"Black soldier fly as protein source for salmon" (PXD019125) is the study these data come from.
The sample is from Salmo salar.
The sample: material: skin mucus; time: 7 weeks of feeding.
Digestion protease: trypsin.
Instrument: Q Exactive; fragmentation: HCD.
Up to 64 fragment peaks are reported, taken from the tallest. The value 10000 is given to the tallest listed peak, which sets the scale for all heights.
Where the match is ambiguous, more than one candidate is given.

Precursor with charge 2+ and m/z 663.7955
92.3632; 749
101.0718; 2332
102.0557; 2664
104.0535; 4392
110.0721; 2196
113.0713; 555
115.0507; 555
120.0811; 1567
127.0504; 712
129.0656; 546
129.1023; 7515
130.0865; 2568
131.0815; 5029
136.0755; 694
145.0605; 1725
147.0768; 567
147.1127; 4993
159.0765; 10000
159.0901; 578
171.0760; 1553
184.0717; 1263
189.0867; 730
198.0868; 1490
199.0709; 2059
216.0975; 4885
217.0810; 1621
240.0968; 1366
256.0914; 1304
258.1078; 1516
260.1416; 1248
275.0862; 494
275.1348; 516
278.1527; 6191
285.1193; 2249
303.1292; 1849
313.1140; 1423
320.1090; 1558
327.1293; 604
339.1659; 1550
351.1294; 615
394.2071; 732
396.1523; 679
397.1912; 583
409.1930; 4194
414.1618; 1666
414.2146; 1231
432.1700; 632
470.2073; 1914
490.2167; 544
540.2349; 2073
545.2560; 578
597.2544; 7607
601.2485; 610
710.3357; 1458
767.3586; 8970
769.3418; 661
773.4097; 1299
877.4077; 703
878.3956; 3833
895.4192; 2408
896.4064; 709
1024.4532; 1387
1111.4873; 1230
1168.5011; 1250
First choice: TGGSEQGLGMMMK (prob. 99%)
Mods: none | Formula: C52H91N15O19S3 | Precursor mass error: -1.0 ppm | Explained intensity: 80% | Backbone bonds with an ion: 11 of 12 | Order not shown by the fragments: T1-G2
Peak labels:
101.0718,imm(Q)
102.0557,imm(E)
104.0535,imm(M)
115.0507,GG internal
127.0504,GS-H2O internal
129.1023,y(1)-H2O
130.0865,y(1)-NH3
131.0815,a(2)
145.0605,GS internal
147.1127,y(1)
159.0765,b(2)
189.0867,SE-CO internal
198.0868,b(3)-H2O
199.0709,SE-H2O internal
216.0975,b(3)
217.0810,SE internal
240.0968,EQ-H2O internal
258.1078,EQ internal
260.1416,y(2)-H2O
275.1348,a(4)
278.1527,y(2)
285.1193,b(4)-H2O
303.1292,b(4)
320.1090,GMM internal
409.1930,y(3)
414.1618,b(5)-H2O
432.1700,b(5)
540.2349,y(4)
597.2544,y(5)
710.3357,y(6)
767.3586,y(7)
769.3418,b(9)-H2O
878.3956,y(8)-NH3
895.4192,y(8)
1024.4532,y(9)
1111.4873,y(10)